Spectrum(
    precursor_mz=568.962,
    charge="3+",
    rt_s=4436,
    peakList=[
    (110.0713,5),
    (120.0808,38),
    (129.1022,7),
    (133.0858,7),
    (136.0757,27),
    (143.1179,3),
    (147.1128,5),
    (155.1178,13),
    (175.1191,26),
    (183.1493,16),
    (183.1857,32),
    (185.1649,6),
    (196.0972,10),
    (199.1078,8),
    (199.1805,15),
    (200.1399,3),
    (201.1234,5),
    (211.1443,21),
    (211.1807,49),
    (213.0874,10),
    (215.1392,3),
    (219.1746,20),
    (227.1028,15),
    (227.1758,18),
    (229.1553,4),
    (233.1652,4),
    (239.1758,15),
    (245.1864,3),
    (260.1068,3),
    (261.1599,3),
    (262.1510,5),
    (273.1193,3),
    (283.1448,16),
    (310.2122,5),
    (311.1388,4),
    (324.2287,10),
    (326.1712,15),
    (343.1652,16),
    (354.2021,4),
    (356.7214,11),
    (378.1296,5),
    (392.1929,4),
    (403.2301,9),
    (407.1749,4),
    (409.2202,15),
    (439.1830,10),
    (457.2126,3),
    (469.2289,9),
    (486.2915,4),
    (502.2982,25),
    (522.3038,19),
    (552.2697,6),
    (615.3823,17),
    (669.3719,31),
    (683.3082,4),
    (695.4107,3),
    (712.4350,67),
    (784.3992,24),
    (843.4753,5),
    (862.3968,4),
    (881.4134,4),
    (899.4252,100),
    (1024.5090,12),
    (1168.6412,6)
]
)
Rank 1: YFPEPDLMPLVIDR (prob. 99%)
Formula: C80H121N17O22S
Calculated monoisotopic mass: 1703.8593 Da
Explained intensity: 35%
From protein: Aspartyl/glutamyl-tRNA(Asn/Gln) amidotransferase subunit B (gatB, A0A857DJY0)
Position in protein: 279-292
Neutral mass: 1703.864 Da
Order not shown by the fragments: Y1-F2, P3-E4, P5-L7, I12-D13
Fragment annotation: imm F (120.08) | imm Y (136.08) | y1 (175.12) | y2-NH3 (273.12) | a2 (283.14) | PLV internal (310.21) | b2 (311.14) | PDL internal (326.17) | y6 2+ (356.72) | y3 (403.23) | PEPD internal (439.18) | PDLM internal (457.21) | y4 (502.30) | PEPDL internal (552.27) | y5 (615.38) | PEPDLM internal (683.31) | y6-NH3 (695.41) | y6 (712.44) | y7 (843.48) | b7 (862.40) | y10 (1168.64)

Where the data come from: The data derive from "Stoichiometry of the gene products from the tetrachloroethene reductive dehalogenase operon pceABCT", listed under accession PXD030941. Biological source: Dehalobacter restrictus. The protein sample was treated with trypsin for digestion. The mass spectrometer used was Orbitrap Exploris 480, with HCD as the fragmentation method.